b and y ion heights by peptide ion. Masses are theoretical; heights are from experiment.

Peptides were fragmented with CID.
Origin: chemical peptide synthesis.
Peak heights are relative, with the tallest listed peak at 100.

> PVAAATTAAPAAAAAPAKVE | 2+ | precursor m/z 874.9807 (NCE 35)
268.166 4 b(3)
339.203 6 b(4)
375.224 4 y(3)
410.240 10 b(5)
446.261 1 y(4)
449.753 1 y(10)++
511.287 6 b(6)
543.314 59 y(5)
569.317 2 y(13)++
612.335 5 b(7)
614.351 20 y(6)
683.372 14 b(8)
685.388 9 y(7)
751.920 2 b(18)++
754.409 25 b(9)
756.425 12 y(8)
801.454 46 b(19)++
826.454 2 y(19)++
827.462 8 y(9)
851.462 1 b(10)
898.499 2 y(10)
922.499 5 b(11)
993.536 6 b(12)
995.552 100 y(11)
1064.573 6 b(13)
1066.589 72 y(12)
1135.611 11 b(14)
1137.626 42 y(13)
1206.648 33 b(15)
1238.674 23 y(14)
1303.700 2 b(16)
1339.722 23 y(15)
1374.738 3 b(17)
1410.759 8 y(16)
1481.796 4 y(17)
1552.833 3 y(18)

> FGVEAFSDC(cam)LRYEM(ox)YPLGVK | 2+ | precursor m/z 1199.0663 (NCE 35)
416.287 5 y(4)
433.208 3 b(4)
504.245 12 b(5)
513.340 100 y(5)
651.314 7 b(6)
676.403 29 y(6)
723.330 3 b(12)++
738.346 2 b(7)
772.884 1 y(12)++
823.438 39 y(7)
853.373 32 b(8)
873.913 9 y(14)++
942.900 13 b(15)++
947.447 31 y(15)++
952.481 18 y(8)
982.966 65 y(16)++
991.427 6 b(16)++
1013.403 5 b(9)
1047.969 37 b(17)++
1076.479 33 b(18)++
1115.544 24 y(9)
1125.532 30 y(19)++
1126.487 22 b(10)
1271.645 24 y(10)
1282.589 35 b(11)
1384.729 5 y(11)
1445.652 21 b(12)
1544.760 93 y(12)
1574.694 55 b(13)
1659.787 13 y(13)
1721.730 17 b(14)
1746.819 20 y(14)
1884.793 72 b(15)
1893.887 1 y(15)

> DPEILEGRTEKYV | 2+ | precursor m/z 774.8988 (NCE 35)
281.150 2 y(2)
342.130 8 b(3)
409.245 2 y(3)
455.214 5 b(4)
568.298 5 b(5)
604.338 4 y(10)++
634.828 3 b(11)++
639.335 1 y(5)
668.859 3 y(11)++
697.340 5 b(6)
716.359 29 b(12)++
717.385 100 y(12)++
795.436 1 y(6)
852.457 10 y(7)
910.463 3 b(8)
981.500 9 y(8)
1011.511 2 b(9)
1094.584 11 y(9)
1140.553 8 b(10)
1207.668 3 y(10)
1268.648 5 b(11)

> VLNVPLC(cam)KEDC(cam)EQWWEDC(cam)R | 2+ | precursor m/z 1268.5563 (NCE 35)
426.271 2 b(4)
450.177 5 y(3)
579.219 6 y(4)
636.408 1 b(6)
765.298 18 y(5)
796.439 2 b(7)
870.841 2 y(12)++
924.534 2 b(8)
950.856 4 y(13)++
951.378 22 y(6)
1007.398 2 y(14)++
1053.576 4 b(9)
1055.924 100 y(15)++
1079.436 14 y(7)
1105.459 8 y(16)++
1162.480 17 y(17)++
1168.603 27 b(10)
1208.479 6 y(8)
1219.022 7 y(18)++
1328.634 3 b(11)
1368.510 36 y(9)
1457.676 6 b(12)
1483.536 18 y(10)
1585.735 4 b(13)
1612.579 16 y(11)
1740.674 9 y(12)
1771.814 5 b(14)
1900.705 6 y(13)
1957.894 2 b(15)